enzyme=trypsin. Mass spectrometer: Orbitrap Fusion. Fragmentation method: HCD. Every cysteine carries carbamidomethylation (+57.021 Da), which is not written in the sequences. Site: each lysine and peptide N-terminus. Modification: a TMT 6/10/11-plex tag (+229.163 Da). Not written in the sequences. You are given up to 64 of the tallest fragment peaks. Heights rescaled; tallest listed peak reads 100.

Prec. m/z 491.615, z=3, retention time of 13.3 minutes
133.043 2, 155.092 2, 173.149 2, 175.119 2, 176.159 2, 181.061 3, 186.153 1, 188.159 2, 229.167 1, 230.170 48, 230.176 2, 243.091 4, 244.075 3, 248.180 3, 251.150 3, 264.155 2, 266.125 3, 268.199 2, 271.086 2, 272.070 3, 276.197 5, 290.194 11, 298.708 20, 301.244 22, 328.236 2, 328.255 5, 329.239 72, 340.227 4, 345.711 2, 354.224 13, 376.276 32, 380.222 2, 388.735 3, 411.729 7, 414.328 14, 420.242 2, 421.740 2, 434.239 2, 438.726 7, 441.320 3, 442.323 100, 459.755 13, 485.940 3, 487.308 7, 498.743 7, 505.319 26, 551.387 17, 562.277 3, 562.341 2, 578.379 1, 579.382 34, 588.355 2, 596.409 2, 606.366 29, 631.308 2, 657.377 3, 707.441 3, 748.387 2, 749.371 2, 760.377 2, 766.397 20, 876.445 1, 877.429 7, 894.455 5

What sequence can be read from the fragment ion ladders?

Taking the precursor at m/z 491.615 with its charge of 3+, we get a neutral mass of 1471.823 Da.

The y-ion series, read from the C-terminus, with a start of 19.018 (water plus a proton):
y1 376.276: +357.258 = K(+229.16)
y2 505.319: +129.043 = E
y3 606.366: +101.047 = T
y4 766.397: +160.031 = C(+57.02)
y5 894.455: +128.058 = Q
Beyond the last y ion, up to the whole peptide (MH+): 578.38 = an unassigned stretch

Take a proton (1.007) as the start and read the b series from the N-terminus:
b1 329.239: +328.232 = V with the terminal +229.16
b2 442.323: +113.084 = L/I
b3 579.382: +137.059 = H
b4 707.441: +128.059 = Q

With a calculated mass of 1471.822 Da, VIHQCTEK is the matched peptide. Telling L from I takes more than these masses.

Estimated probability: 99%
Identified fragments:
imm. C(cam): 133.043
cleaved tag: 230.170
internal IH: 251.150
internal HQ: 266.125
b3++: 290.194
a1+: 301.244
b1+: 329.239
b4-NH3++: 345.711
b4++: 354.224
y1+: 376.276
a2+: 414.328
b5++: 434.239
y5-H2O++: 438.726
b2+: 442.323
prec-NH3+++: 485.940
y2-H2O+: 487.308
y2+: 505.319
a3+: 551.387
b3+: 579.382
y3-H2O+: 588.355
y3+: 606.366
b4+: 707.441
y4-H2O+: 748.387
y4-NH3+: 749.371
y4+: 766.397
y5-H2O+: 876.445
y5-NH3+: 877.429
y5+: 894.455